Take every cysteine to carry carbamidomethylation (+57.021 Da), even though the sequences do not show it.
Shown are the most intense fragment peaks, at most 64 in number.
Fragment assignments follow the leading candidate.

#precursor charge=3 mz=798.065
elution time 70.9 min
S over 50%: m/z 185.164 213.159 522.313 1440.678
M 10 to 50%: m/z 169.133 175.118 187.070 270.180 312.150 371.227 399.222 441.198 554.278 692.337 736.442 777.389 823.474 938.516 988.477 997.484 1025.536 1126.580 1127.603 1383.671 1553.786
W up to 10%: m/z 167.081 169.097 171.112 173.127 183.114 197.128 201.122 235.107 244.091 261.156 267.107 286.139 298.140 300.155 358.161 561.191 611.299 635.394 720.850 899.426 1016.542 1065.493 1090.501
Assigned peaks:
y1+ 175.118
y4+ 522.313
y5+ 635.394
y6+ 736.442
y7+ 823.474
y9+ 1025.536
y10+ 1126.580
y12+ 1383.671
y12++ 692.337
y13+ 1440.678
y13++ 720.850
y14+ 1553.786
y14++ 777.389
y16++ 899.426
y18++ 997.484
y20++ 1090.501
b2+ 213.159
b3+ 270.180
b4+ 399.222
y18-H2O++ 988.477
a2+ 185.164
a4+ 371.227
int. PV-CO 169.133
int. LG 171.112
int. GE 187.070
int. PV 197.128
int. LGE 300.155
int. DEL 358.161
int. EPVD 441.198
int. PVDEL 554.278
int. PVDELG 611.299
Plausible peptides:
1) VLGEPVDELGPCTSDSTLPIHR (99%)
Molecular formula: C102H166N28O36S
Calculated mass: 2391.1740 Da
Explained intensity: 86%
Bond coverage: 14 of 21
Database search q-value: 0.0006
From protein: ATP synthase subunit beta (atpB, G9FI98)
Species: Phaeocystis antarctica
Neutral mass: 2391.173 Da
Cleavage: one end was not made by the enzyme

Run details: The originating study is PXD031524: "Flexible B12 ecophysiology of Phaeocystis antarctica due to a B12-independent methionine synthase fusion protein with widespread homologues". The specimen is from Phaeocystis antarctica. Proteolytic enzyme: trypsin. Instrument = Q Exactive.